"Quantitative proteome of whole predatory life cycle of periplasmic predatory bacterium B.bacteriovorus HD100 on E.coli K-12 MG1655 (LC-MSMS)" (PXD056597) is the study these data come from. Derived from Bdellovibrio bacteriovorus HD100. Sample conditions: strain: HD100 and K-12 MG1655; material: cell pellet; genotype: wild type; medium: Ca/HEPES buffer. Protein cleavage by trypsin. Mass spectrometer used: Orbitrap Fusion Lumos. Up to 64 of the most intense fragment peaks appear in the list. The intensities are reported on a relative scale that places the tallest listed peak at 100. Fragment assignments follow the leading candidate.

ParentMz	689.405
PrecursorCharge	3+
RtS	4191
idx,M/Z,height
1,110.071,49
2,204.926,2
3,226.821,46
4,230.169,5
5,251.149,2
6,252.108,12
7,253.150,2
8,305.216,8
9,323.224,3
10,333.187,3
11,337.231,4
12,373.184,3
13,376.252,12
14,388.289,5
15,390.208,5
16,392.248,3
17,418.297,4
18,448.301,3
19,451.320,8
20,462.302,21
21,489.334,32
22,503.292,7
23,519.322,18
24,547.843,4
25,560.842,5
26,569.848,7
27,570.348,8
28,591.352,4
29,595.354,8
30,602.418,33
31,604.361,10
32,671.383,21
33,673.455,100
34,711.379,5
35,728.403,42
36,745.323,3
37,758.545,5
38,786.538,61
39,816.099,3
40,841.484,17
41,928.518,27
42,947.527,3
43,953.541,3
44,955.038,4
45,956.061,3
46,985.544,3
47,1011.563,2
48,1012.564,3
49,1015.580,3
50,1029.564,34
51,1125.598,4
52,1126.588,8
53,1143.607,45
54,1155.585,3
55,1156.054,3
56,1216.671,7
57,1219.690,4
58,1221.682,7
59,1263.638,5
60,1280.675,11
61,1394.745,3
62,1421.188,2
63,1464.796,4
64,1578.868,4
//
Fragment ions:
ion	m/z
y3	333.187
y4	390.208
y5	503.292
y7	671.383
y8	728.403
y9	841.484
y10	928.518
y11	1029.564
y12	1143.607
y13	1280.675
y15	1464.796
b1	376.252
b2	489.334
b3	602.418
b4	673.455
b5	786.538
b6²⁺	462.302
b7²⁺	519.322
b8²⁺	569.848
y4-NH3	373.184
y8-NH3	711.379
y11-H2O	1011.563
y12-H2O	1125.598
y12-NH3	1126.588
y13-NH3	1263.638
b8-H2O²⁺	560.842
b9-H2O²⁺	604.361
a5	758.545
int(IH)	251.149
int(HN)	252.108
H immonium	110.071
tag ion	305.216
b8²⁺ isotope	570.348
Rank 1: [TMTpro]-AIIAIHNTSLGPALGGTR
Certainty: secure
Modifications: a TMTpro tag on the N-terminus
Elemental formula: C85[13C]7H157N25[15N]2O26
Explained intensity: 79%
Bond coverage: 14 of 17
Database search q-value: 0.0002
Protein's organism: Bdellovibrio bacteriovorus
Precursor neutral mass: 2065.193 Da